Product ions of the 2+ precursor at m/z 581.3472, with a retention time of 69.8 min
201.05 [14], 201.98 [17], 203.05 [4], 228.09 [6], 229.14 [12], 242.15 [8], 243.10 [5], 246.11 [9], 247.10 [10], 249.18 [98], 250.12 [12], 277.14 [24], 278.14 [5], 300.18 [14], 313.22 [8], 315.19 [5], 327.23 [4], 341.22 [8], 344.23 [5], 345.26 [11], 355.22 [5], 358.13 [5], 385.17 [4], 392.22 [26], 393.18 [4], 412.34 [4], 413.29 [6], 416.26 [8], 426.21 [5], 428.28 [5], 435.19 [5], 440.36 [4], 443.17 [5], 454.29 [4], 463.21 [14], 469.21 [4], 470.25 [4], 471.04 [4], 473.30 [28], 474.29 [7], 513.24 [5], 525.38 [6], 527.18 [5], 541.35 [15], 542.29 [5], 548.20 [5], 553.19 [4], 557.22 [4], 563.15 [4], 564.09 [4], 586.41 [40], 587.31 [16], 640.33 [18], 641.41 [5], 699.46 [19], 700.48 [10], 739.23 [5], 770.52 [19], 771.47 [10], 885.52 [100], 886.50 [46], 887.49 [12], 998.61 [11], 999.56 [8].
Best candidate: YLDAILGAVVK
Est. probability: 99%
Other candidates: none in contention
Error: -0.6 ppm | Explained intensity: 66% | Backbone bonds with an ion: 9 of 10
Peaks accounted for:
y(2)-NH3	229.14
y(2)	246.11
a(2)	249.18
b(2)	277.14
y(3)-H2O	327.23
y(3)	345.26
b(3)	392.22
b(3) iso1	393.18
y(4)	416.26
a(4)	435.19
b(4)	463.21
y(5)	473.30
y(5) iso1	474.29
y(6)	586.41
y(6) iso1	587.31
y(7)	699.46
y(7) iso1	700.48
y(8)	770.52
y(8) iso1	771.47
y(9)	885.52
y(9) iso1	886.50
y(10)	998.61
y(10) iso1	999.56

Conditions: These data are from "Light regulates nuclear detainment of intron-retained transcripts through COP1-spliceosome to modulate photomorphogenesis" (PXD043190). Sample origin: Arabidopsis thaliana. Sample conditions: genotype: DCS6 overexpression (YFP tag); treatment: immunoprecipitation bait DCS6 (YFP tag). Protein cleavage by trypsin. Instrument and fragmentation method: Orbitrap Fusion, HCD. Low-resolution MS/MS; allow 0.5 m/z on fragment masses.